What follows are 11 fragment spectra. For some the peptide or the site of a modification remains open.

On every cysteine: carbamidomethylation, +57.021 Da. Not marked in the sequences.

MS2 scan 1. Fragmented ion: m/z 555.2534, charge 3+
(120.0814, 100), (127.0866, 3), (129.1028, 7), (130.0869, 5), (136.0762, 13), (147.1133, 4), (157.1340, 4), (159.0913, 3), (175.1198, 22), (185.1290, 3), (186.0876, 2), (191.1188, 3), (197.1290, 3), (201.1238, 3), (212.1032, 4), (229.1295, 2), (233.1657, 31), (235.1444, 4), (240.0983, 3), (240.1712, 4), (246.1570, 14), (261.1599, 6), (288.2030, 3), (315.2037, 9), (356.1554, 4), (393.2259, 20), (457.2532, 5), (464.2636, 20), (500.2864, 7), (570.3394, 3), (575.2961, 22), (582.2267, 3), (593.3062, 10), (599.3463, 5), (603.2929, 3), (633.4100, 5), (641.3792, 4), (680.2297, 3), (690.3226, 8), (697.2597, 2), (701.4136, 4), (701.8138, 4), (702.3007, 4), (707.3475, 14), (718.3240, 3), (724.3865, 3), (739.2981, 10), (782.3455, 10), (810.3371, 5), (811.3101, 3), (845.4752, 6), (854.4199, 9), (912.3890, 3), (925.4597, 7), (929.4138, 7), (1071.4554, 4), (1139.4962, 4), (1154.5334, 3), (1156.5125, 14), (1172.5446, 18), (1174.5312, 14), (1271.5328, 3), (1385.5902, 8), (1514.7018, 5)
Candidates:
  FLNDPQAFNEAFAR with an aluminium ion in place of three protons (+23.958 Da); the site is not settled - 90%
Labelled peaks: 120.0814 imm(F) | 175.1198 y1 | 229.1295 y2-NH3 | 233.1657 a2 | 246.1570 y2 | 261.1599 b2 | 393.2259 y3 | 464.2636 y4 | 575.2961 y5-H2O | 593.3062 y5 | 690.3226 y6-NH3 | 702.3007 y12++ | 707.3475 y6 | 739.2981 b6 | 782.3455 a7 | 810.3371 b7 | 854.4199 y7 | 925.4597 y8 | 1071.4554 b9 | 1271.5328 b11 | 1385.5902 y12-H2O

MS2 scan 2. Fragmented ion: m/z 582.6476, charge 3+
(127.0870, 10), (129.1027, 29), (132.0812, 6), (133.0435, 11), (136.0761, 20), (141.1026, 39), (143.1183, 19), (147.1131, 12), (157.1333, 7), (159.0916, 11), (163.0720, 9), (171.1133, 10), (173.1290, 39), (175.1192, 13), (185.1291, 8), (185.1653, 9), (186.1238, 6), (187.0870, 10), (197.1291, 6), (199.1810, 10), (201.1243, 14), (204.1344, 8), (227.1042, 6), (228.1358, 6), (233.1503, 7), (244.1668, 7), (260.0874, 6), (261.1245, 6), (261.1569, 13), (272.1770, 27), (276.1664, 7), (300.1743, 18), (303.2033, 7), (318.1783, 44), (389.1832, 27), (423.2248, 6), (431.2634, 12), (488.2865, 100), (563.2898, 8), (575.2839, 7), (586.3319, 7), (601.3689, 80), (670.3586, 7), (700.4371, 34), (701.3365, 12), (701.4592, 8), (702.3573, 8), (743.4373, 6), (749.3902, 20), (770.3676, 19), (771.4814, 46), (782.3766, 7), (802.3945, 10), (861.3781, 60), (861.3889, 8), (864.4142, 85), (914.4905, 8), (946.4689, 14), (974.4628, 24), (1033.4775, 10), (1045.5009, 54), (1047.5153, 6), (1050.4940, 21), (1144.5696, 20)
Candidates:
  KLADSADCLAVLGIGGGK via the M+1 peak - 99%
Labelled peaks: 129.1027 y1-H2O | 133.0435 imm(C(cam)) | 143.1183 int AV-CO | 147.1131 y1 | 157.1333 int LA-CO | 171.1133 int AV | 185.1291 int LA | 186.1238 y2-H2O | 204.1344 y2 | 228.1358 int GIG | 261.1569 y3 | 318.1783 y4 | 431.2634 y5 | 488.2865 y6 | 601.3689 y7 | 700.4371 y8 | 771.4814 y9 | 861.3781 b8 | 946.4689 a9 | 974.4628 b9 | 1045.5009 b10 | 1144.5696 b11

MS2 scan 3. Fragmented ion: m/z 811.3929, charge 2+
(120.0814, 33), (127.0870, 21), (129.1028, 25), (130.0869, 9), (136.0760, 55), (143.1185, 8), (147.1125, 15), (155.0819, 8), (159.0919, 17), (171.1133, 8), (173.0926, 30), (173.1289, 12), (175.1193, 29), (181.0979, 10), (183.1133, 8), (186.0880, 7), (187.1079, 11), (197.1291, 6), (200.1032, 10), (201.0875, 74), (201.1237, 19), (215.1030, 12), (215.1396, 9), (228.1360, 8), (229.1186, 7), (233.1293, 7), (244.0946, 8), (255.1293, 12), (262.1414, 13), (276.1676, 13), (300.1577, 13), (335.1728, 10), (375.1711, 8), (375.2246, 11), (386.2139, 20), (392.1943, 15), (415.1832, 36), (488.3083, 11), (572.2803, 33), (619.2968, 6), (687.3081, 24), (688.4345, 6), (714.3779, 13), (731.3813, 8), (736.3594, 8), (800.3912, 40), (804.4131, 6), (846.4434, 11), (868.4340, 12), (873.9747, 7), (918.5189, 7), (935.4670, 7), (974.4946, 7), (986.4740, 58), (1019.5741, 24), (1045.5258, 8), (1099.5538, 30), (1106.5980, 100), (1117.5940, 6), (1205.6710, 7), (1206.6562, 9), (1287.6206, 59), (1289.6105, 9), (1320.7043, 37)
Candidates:
  YK[Carbamyl]GMLWIDGEPNR - 80%
  [Carbamyl]-YKGMLWIDGEPNR - 10%
Labelled peaks (first sequence): 136.0760 imm(Y) | 159.0919 imm(W) | 175.1193 y1 | 335.1728 b2 | 375.1711 b3-NH3 | 386.2139 y3 | 392.1943 b3 | 415.1832 int IDGE | 572.2803 y5 | 619.2968 b5-NH3 | 687.3081 y6 | 800.3912 y7 | 986.4740 y8 | 1099.5538 y9 | 1287.6206 y11

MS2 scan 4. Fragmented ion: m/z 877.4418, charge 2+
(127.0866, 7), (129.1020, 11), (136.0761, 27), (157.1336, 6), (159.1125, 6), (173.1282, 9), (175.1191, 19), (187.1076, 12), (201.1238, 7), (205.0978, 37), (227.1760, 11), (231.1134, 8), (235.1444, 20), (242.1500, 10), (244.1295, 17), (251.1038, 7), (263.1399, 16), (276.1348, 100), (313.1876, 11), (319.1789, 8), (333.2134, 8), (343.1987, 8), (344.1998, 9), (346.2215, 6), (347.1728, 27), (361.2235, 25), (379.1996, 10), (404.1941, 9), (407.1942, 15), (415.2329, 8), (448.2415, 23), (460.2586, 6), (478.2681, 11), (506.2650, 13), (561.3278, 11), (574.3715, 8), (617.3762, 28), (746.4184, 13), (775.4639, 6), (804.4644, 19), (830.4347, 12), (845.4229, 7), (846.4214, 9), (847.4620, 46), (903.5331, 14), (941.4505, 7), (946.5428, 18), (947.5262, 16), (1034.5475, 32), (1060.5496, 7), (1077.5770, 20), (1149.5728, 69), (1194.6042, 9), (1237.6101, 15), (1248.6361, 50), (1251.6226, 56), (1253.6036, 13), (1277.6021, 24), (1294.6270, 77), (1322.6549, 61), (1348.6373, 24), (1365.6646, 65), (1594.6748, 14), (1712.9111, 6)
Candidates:
  FGAIAGCMVTEGTIK[Carbamyl]R - 90%
Labelled peaks: 173.1282 int VT-CO | 175.1191 y1 | 201.1238 int VT | 205.0978 b2 | 242.1500 int GAI | 276.1348 b3 | 313.1876 int GAIA | 346.2215 y2 | 460.2586 b5 | 617.3762 y5 | 746.4184 y6 | 830.4347 y7-NH3 | 847.4620 y7 | 946.5428 y8 | 1060.5496 y9-NH3 | 1077.5770 y9 | 1237.6101 y10 | 1277.6021 y11-NH3 | 1294.6270 y11 | 1348.6373 y12-NH3 | 1365.6646 y12

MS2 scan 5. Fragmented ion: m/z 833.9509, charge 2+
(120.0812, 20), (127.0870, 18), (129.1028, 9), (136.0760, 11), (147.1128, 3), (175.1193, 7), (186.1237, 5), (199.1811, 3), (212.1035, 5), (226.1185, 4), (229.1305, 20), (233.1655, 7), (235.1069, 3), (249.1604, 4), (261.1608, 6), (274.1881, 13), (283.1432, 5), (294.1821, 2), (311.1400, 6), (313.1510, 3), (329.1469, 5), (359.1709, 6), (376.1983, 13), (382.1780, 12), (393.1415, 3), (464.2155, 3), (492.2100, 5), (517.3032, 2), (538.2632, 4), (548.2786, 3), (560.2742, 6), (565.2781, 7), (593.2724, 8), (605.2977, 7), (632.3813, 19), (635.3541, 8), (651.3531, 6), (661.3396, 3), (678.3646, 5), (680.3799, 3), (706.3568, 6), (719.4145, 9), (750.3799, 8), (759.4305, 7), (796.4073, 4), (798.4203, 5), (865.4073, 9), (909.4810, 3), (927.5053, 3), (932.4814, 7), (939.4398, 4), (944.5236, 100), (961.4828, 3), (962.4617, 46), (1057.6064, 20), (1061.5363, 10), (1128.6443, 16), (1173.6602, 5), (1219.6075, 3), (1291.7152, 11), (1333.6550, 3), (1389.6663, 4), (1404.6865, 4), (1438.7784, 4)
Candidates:
  GK[Carbamyl]FYALPQSPQLFK - 90%
Labelled peaks: 120.0812 imm(F) | 129.1028 y1-H2O | 136.0760 imm(Y) | 147.1128 y1 | 212.1035 b2-NH3 | 226.1185 int PQ | 229.1305 b2 | 233.1655 int LF-CO | 235.1069 int YA | 261.1608 int LF | 283.1432 int FY-CO | 294.1821 y2 | 311.1400 int FY | 313.1510 int PQS | 359.1709 b3-NH3 | 376.1983 b3 | 382.1780 int FYA | 538.2632 int PQSPQ | 593.2724 b5-NH3 | 632.3813 y5 | 651.3531 int PQSPQL | 678.3646 b12-H2O++ | 706.3568 b6-NH3 | 719.4145 y6 | 927.5053 y8-NH3 | 944.5236 y8 | 1057.6064 y9 | 1128.6443 y10 | 1291.7152 y11 | 1438.7784 y12

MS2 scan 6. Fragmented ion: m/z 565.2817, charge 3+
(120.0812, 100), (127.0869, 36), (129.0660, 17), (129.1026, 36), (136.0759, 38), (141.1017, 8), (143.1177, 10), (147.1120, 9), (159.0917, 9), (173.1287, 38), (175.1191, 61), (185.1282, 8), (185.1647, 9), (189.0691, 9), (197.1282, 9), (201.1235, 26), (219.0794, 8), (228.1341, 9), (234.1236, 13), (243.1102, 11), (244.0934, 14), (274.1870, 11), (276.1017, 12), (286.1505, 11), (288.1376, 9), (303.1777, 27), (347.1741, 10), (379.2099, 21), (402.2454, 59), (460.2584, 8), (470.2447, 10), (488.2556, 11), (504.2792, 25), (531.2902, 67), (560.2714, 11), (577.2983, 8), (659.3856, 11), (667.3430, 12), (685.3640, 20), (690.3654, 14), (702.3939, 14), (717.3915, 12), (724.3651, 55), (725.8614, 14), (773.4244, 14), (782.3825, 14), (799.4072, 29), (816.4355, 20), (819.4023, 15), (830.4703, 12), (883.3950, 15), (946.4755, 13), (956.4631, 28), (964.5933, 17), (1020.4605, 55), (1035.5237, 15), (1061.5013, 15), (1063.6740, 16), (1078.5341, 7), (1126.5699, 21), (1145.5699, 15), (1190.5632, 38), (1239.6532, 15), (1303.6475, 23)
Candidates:
  LSMGVQDFNK[Carbamyl]EVQR - 90%
Labelled peaks: 120.0812 imm(F) | 173.1287 a2 | 175.1191 y1 | 201.1235 b2 | 276.1017 int SMG | 286.1505 y2-NH3 | 288.1376 int MGV | 303.1777 y2 | 402.2454 y3 | 460.2584 a5 | 470.2447 b5-H2O | 488.2556 b5 | 531.2902 y4 | 685.3640 y5-NH3 | 702.3939 y5 | 799.4072 y6-NH3 | 816.4355 y6 | 946.4755 y7-NH3 | 1061.5013 y8-NH3 | 1078.5341 y8

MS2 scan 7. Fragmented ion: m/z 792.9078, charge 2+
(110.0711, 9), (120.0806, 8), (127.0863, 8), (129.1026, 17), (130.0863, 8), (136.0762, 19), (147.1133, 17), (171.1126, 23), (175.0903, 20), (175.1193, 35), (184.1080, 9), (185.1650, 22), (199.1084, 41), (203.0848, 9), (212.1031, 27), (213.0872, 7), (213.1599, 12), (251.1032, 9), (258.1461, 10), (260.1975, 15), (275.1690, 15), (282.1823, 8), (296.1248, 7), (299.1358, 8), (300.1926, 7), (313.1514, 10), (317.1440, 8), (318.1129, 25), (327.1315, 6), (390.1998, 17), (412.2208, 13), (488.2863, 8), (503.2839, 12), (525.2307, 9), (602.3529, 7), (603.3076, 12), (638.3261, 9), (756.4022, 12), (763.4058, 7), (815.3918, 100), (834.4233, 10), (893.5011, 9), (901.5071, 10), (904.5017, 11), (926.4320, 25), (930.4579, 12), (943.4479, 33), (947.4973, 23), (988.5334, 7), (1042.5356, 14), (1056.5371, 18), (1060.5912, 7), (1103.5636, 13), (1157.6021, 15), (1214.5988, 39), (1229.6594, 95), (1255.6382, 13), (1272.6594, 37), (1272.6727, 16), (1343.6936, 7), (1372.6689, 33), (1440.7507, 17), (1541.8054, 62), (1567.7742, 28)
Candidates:
  TPNPDILCNK[Carbamyl]EIK - 90%
Labelled peaks: 129.1026 y1-H2O | 130.0863 y1-NH3 | 147.1133 y1 | 171.1126 a2 | 199.1084 b2 | 260.1975 y2 | 296.1248 b3-NH3 | 313.1514 b3 | 327.1315 int NPD | 525.2307 b5 | 638.3261 b6 | 834.4233 y6 | 930.4579 y7-NH3 | 947.4973 y7 | 1060.5912 y8 | 1157.6021 y9-H2O | 1255.6382 y10-NH3 | 1272.6594 y10
Probably mixed in: LVSAGTIQPDDVVDR/2 at m/z 792.92, with 175.1193 y1 | 213.1599 b2 | 300.1926 b3 | 488.2863 y4 | 603.3076 y5 | 815.3918 y7 | 943.4479 y8 | 1056.5371 y9 | 1214.5988 y11 | 1372.6689 y13

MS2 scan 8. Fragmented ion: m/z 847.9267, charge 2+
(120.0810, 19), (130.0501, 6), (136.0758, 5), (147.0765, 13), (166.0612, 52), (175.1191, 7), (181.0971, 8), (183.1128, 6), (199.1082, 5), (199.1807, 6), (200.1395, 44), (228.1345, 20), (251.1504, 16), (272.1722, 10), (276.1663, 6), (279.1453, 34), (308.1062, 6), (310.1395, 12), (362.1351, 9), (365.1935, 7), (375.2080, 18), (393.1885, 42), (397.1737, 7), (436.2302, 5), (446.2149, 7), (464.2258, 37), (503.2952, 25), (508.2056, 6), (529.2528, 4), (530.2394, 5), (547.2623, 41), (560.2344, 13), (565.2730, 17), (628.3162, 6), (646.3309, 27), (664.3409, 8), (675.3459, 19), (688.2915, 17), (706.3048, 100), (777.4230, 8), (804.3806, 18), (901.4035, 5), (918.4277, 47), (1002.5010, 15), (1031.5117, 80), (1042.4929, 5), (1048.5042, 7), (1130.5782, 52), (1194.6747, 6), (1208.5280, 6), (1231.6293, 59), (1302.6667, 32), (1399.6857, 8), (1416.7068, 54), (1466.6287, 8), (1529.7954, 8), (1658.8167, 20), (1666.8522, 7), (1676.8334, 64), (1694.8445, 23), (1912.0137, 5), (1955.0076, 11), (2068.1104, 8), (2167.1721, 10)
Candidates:
  [Formyl]-HLNATVINEGDINTR - 90%
Labelled peaks: 166.0612 b1 | 175.1191 y1 | 200.1395 int LN-CO | 228.1345 int LN | 251.1504 a2 | 276.1663 y2 | 279.1453 b2 | 365.1935 a3 | 393.1885 b3 | 436.2302 a4 | 446.2149 b4-H2O | 464.2258 b4 | 503.2952 y4 | 547.2623 b5-H2O | 565.2730 b5 | 646.3309 b6-H2O | 664.3409 b6 | 675.3459 y6 | 777.4230 b7 | 804.3806 y7 | 901.4035 y8-NH3 | 918.4277 y8 | 1002.5010 b9-H2O | 1031.5117 y9 | 1130.5782 y10 | 1231.6293 y11 | 1302.6667 y12 | 1399.6857 y13-NH3 | 1416.7068 y13 | 1529.7954 y14 | 1694.8445 prec

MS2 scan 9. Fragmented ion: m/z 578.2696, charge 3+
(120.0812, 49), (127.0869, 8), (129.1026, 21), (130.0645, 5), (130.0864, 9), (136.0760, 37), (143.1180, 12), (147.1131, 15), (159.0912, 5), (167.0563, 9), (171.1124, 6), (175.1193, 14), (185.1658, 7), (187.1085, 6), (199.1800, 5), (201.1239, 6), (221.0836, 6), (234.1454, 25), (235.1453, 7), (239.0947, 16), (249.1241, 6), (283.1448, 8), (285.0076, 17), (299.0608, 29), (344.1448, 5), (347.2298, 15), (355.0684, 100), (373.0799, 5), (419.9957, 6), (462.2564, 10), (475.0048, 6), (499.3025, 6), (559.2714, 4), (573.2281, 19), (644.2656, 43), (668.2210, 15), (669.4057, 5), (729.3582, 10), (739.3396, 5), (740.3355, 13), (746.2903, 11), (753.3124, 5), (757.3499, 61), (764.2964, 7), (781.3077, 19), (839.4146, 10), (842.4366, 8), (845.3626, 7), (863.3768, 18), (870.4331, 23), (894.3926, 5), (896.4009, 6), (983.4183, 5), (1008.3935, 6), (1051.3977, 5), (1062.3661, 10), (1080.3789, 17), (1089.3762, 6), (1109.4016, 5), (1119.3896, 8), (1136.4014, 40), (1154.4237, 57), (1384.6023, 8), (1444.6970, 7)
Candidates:
  DRGEDALIVYDDLSK with an aluminium ion in place of three protons (+23.958 Da); the site is not settled - 90%
Labelled peaks: 129.1026 y1-H2O | 130.0864 y1-NH3 | 136.0760 imm(Y) | 147.1131 y1 | 234.1454 y2 | 347.2298 y3 | 462.2564 y4 | 573.2281 b5 | 644.2656 b6 | 729.3582 a7 | 739.3396 b7-H2O | 746.2903 y6-H2O | 757.3499 b7 | 842.4366 a8 | 845.3626 y7-H2O | 863.3768 y7 | 870.4331 b8

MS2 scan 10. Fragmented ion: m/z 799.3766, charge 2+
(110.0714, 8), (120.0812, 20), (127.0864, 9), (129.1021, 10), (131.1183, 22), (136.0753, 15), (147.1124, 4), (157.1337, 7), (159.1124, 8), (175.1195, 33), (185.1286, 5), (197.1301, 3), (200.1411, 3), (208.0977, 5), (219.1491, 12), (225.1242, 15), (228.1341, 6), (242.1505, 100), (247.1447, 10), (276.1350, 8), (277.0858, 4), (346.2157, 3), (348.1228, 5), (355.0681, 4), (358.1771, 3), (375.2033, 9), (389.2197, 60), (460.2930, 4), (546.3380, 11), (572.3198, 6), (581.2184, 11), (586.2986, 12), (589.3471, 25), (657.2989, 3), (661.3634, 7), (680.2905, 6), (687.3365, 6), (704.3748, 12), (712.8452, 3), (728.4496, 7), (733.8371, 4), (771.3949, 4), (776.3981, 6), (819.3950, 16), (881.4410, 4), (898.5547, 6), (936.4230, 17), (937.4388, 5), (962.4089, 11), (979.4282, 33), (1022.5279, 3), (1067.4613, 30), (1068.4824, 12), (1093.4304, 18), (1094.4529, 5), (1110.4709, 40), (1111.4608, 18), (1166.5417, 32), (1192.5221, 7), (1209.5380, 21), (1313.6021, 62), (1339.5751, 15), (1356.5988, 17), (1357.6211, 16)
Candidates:
  IQFVMCDDGSVK[Carbamyl]R - 90%
Labelled peaks: 120.0812 imm(F) | 175.1195 y1 | 219.1491 int FV-CO | 225.1242 b2-NH3 | 242.1505 b2 | 247.1447 int FV | 276.1350 int QF | 375.2033 int QFV | 389.2197 b3 | 572.3198 y5-NH3 | 589.3471 y5 | 687.3365 y6-NH3 | 704.3748 y6 | 733.8371 y12-H2O++ | 819.3950 y7 | 962.4089 y8-NH3 | 979.4282 y8 | 1110.4709 y9 | 1192.5221 y10-NH3 | 1209.5380 y10 | 1339.5751 y11-NH3 | 1356.5988 y11

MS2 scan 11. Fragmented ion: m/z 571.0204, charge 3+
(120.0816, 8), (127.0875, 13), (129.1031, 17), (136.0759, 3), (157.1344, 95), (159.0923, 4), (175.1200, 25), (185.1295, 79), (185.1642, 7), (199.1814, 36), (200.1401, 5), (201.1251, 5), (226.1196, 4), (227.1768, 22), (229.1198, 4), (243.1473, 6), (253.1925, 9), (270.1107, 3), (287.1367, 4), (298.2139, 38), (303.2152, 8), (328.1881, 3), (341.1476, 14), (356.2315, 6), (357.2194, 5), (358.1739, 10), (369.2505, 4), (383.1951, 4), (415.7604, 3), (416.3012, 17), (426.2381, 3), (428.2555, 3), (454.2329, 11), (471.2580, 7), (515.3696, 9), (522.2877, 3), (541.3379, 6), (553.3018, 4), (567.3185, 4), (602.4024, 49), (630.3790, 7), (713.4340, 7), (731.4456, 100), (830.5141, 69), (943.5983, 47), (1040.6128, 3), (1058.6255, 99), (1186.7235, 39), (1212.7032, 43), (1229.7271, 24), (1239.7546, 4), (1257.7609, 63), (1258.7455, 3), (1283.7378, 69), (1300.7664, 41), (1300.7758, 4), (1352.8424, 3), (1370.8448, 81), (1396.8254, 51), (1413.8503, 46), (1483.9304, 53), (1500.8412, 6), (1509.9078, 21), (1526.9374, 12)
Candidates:
  ALILAK[Carbamyl]DLVESVLKR - 90%
Labelled peaks: 157.1344 a2 | 175.1200 y1 | 185.1295 b2 | 199.1814 int LI-CO | 200.1401 y3-NH3++ | 201.1251 int DL-CO | 227.1768 int LI | 229.1198 int DL | 243.1473 int AK[Carbamyl] | 287.1367 int K[Carbamyl]D | 298.2139 b3 | 303.2152 y2 | 328.1881 int DLV | 356.2315 int LAK[Carbamyl] | 357.2194 y6-H2O++ | 358.1739 int AK[Carbamyl]D | 415.7604 y7++ | 416.3012 y3 | 471.2580 int LAK[Carbamyl]D | 515.3696 y4 | 602.4024 y5 | 713.4340 y6-H2O | 731.4456 y6 | 830.5141 y7 | 943.5983 y8 | 1040.6128 y9-H2O | 1058.6255 y9 | 1212.7032 y10-NH3 | 1229.7271 y10 | 1283.7378 y11-NH3 | 1300.7664 y11 | 1396.8254 y12-NH3 | 1413.8503 y12 | 1509.9078 y13-NH3 | 1526.9374 y13

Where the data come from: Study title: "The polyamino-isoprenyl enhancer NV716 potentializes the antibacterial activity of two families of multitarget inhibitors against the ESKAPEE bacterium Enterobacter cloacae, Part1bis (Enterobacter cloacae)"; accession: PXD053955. The biological material was derived from Enterobacter cloacae. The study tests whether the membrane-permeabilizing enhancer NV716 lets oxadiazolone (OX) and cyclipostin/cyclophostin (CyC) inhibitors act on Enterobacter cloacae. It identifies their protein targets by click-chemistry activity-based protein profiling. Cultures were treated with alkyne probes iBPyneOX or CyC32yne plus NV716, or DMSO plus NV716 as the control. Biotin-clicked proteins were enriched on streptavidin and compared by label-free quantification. The sample was digested using trypsin. The peptides were measured on Q Exactive Plus. Charge deconvolution was applied to those fragments whose charge was readable.